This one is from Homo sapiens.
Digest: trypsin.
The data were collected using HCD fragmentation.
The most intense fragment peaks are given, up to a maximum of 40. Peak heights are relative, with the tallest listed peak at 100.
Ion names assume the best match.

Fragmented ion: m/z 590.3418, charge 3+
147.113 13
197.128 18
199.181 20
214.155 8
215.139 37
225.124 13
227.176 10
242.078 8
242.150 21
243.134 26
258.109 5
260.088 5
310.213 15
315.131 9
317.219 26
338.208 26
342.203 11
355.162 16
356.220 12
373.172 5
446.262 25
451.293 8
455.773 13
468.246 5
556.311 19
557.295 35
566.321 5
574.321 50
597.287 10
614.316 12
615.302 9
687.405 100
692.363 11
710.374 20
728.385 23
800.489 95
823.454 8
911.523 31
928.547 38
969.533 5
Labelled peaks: 147.113: y1, 317.219: y3, 446.262: y4, 574.321: y5, 687.405: y6, 800.489: y7, 928.547: y8, 243.134: b2, 356.220: b3, 728.385: b7, 969.533: b9, 556.311: y5-H2O, 557.295: y5-NH3, 911.523: y8-NH3, 455.773: y8-H2O^2, 225.124: b2-H2O, 338.208: b3-H2O, 451.293: b4-H2O, 566.321: b5-H2O, 710.374: b7-H2O, 823.454: b8-H2O, 215.139: a2, 199.181: int LI-CO, 214.155: int LQ-CO, 227.176: int LI, 242.078: int DGS-H2O, 242.150: int LQ, 258.109: int QE, 260.088: int DGS, 315.131: int QEG, 342.203: int ILD, 373.172: int LDGS
Plausible peptides:
* ELILDGSLQLIQEGLK (prob. 99%)
Molecular formula: C79H137N19O26 | Theoretical neutral mass: 1767.9982 Da | Protein match: N(6)-adenine-specific methyltransferase METTL4 (METTL4, Q8N3J2) | Taxon: Homo sapiens | Measured neutral mass: 1768.004 Da | Residues the ladder does not order: E1-L2, L4-S7, G14-L15